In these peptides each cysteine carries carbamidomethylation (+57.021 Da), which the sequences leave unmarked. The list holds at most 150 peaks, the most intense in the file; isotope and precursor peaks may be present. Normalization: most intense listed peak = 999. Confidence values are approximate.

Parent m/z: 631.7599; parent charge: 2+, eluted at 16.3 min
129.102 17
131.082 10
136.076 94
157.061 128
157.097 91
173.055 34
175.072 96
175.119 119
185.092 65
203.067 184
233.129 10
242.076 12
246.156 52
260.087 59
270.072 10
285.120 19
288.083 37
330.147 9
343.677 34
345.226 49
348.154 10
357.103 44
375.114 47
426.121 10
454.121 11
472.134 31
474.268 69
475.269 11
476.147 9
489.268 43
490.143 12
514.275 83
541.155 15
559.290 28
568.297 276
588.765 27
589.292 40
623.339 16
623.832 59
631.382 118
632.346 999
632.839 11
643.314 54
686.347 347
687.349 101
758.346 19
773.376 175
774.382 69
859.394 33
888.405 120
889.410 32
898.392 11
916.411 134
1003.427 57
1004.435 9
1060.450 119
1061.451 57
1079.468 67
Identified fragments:
- 157.097: internal SP-CO
- 173.055: internal DG
- 175.072: a2
- 175.119: y1
- 185.092: internal SP
- 203.067: b2
- 242.076: b3-H2O
- 246.156: y2
- 260.087: b3
- 288.083: internal DGD
- 343.677: y6++
- 345.226: y3
- 357.103: b4-H2O
- 375.114: b4
- 472.134: b5-H2O
- 474.268: y4
- 475.269: y4 13C
- 490.143: b5
- 589.292: y5
- 686.347: y6
- 687.349: y6 13C
- 773.376: y7
- 774.382: y7 13C
- 888.405: y8
- 889.410: y8 13C
- 1003.427: y9
- 1004.435: y9 13C
- 1060.450: y10
- 1061.451: y10 13C
Proposed sequence: SDGDDSPDEVAR
Match probability: 0.99
Close rivals: none close
Chemical formula: C48H75N15O25; Precursor error: -0.5 ppm; Share of listed intensity explained: 48%; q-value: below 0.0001; Protein match: HTH tetR-type domain-containing protein (FRAAL2521, Q0RMS9); Measured neutral mass: 1261.505 Da; Order not fixed by the main ion series: S1-D2

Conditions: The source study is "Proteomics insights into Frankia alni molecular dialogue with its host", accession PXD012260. Taxon: Frankia alni ACN14a. Sample details: strain: ACN14a. The proteins underwent trypsin digestion. Recorded on Q Exactive.